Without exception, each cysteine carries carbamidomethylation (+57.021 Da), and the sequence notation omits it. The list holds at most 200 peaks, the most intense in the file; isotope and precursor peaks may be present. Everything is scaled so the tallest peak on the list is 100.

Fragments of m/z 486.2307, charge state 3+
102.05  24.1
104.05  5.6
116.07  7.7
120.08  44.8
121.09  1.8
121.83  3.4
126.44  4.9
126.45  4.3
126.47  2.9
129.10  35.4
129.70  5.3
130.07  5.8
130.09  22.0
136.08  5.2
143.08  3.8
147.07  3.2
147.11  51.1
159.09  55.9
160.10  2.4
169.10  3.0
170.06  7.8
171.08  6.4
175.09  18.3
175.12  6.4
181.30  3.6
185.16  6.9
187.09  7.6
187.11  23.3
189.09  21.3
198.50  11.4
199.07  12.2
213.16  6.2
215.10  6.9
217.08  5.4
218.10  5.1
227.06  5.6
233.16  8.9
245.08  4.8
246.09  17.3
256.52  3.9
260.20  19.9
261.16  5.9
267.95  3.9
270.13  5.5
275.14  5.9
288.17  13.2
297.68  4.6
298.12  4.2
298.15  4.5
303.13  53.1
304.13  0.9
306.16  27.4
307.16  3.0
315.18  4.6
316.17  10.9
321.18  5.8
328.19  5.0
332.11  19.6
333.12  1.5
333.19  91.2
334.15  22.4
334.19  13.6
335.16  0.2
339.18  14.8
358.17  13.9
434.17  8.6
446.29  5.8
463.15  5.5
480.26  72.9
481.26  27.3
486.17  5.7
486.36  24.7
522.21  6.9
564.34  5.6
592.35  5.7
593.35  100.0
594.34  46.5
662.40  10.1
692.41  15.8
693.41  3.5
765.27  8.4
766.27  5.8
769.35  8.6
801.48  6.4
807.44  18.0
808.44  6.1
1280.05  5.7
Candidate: STNMSEDVLFWK, 0.99
Calculated mass: 1455.6704 Da
Precursor error: -0.1 ppm
Explained intensity: 74%
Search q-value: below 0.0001
Species: Sordaria macrospora
Explained peaks: y1 +K (147.11), y2 +W (333.19), y3 +F (480.26), y4 +L (593.35), y5 +V (692.41), y6 +D (807.44), b2 +ST (189.09), b3 +N (303.13), b4 +M (434.17), b7 +SED (765.27), y1-H2O (129.10), y1-NH3 (130.09), y2-NH3 (316.17), b2-H2O (171.08), a3 (275.14), int VL-CO (185.16), int DV-CO (187.11), int SE-H2O (199.07), int VL (213.16), int DV (215.10), int SE (217.08), int NM-CO (218.10), int ED-H2O (227.06), int LF-CO (233.16), int ED (245.08), int NM (246.09), int LF (261.16), int FW-CO (306.16), int DVL (328.19), int SED (332.11), int FW (334.15), int MSED (463.15), imm M (104.05), imm F (120.08), imm W (159.09), imm F isotope (121.09), imm W isotope (160.10), b3 isotope (304.13), int FW-CO isotope (307.16), y2 isotope (334.19), int FW isotope (335.16), y3 isotope (481.26), y4 isotope (594.34), y5 isotope (693.41), b7 isotope (766.27)

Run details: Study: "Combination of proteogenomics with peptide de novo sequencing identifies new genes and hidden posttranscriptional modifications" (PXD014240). The sample was prepared from Sordaria macrospora. Experimental condition: strain: R19027 (wild type); genotype: wild type; genome: PRJNA391581; material: mycelium; time: 7 days; medium: BMM liquid medium; method: trypsin digestion, pH 8. Digested with trypsin.